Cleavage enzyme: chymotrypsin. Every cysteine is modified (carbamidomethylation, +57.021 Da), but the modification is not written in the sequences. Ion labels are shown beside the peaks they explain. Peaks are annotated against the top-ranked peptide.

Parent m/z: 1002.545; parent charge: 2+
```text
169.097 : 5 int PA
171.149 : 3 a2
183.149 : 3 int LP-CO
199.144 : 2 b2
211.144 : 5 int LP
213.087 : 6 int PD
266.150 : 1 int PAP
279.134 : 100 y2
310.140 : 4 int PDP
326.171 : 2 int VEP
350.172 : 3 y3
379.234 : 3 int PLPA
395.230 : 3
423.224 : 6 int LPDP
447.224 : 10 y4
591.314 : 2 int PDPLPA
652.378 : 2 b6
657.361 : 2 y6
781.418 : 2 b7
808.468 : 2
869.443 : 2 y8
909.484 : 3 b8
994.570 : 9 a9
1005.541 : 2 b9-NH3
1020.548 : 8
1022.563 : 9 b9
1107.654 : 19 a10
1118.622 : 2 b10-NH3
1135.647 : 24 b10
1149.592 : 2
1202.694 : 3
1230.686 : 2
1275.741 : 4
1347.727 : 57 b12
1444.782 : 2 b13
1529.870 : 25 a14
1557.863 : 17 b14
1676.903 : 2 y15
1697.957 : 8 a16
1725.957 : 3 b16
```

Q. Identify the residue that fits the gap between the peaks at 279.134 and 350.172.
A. The match is alanine (A): gap 71.038, residue mass 71.037.

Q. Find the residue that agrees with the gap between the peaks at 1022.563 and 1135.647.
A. gap=113.084; residue=leucine or isoleucine (L/I); residue mass=113.084

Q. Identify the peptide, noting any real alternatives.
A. VVEPAREQLLPDPLPAPY 99%

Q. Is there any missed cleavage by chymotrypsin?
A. Yes: after L9 (1 in all).

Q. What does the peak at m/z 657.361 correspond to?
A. Ion: y6. m/z: 657.361. Corresponds to the last 6 residues (PLPAPY), charge 1+.

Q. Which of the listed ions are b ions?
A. b2, b6, b7, b8, b9, b10, b12, b13, b14 and b16.